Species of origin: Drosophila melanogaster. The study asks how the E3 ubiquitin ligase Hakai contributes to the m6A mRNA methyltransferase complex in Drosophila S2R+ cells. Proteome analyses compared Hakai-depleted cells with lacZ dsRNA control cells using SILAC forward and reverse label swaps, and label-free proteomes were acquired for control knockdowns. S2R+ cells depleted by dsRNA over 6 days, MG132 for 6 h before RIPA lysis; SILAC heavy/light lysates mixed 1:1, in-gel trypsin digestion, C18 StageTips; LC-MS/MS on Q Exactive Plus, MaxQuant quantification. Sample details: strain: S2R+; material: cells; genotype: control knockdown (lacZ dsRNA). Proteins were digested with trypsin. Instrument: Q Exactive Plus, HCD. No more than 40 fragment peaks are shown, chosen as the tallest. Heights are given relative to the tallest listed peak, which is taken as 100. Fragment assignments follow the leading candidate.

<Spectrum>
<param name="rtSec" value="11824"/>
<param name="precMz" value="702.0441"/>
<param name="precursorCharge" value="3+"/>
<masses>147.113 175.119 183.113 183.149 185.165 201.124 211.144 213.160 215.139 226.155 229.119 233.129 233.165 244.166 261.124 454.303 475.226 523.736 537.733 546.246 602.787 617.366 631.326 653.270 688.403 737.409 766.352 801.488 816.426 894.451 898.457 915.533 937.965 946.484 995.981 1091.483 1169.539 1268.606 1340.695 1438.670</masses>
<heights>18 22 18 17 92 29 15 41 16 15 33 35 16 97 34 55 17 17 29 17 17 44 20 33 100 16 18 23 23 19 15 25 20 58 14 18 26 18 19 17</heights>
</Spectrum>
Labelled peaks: [(147.11, "y1 +K"), (244.17, "y2 +P"), (454.30, "y4 +PL"), (617.37, "y5 +Y"), (688.40, "y6 +A"), (801.49, "y7 +I"), (915.53, "y8 +N"), (1340.70, "y11 +DYF"), (816.43, "y13(2+) +YK"), (946.48, "y15(2+) +PY"), (631.33, "y15(3+)"), (213.16, "b2 +VL"), (226.16, "y2-H2O"), (937.97, "y15-NH3(2+)"), (185.17, "a2"), (183.15, "internal LP-CO"), (211.14, "internal LP"), (233.13, "internal PY-CO"), (261.12, "internal PY")]
Matches: {"VLPYYKDYFNIAYPLPK": "confident, 99%"}
Modifications: none
Elemental formula: C106H150N20O25
Calculated monoisotopic mass: 2103.1081 Da
Intensity explained: 64%
Backbone bonds with an ion: 10 of 16
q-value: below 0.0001
Residues whose order the peaks leave open: V1-L2, P3-Y4, Y5-K6, D7-F9, P14-L15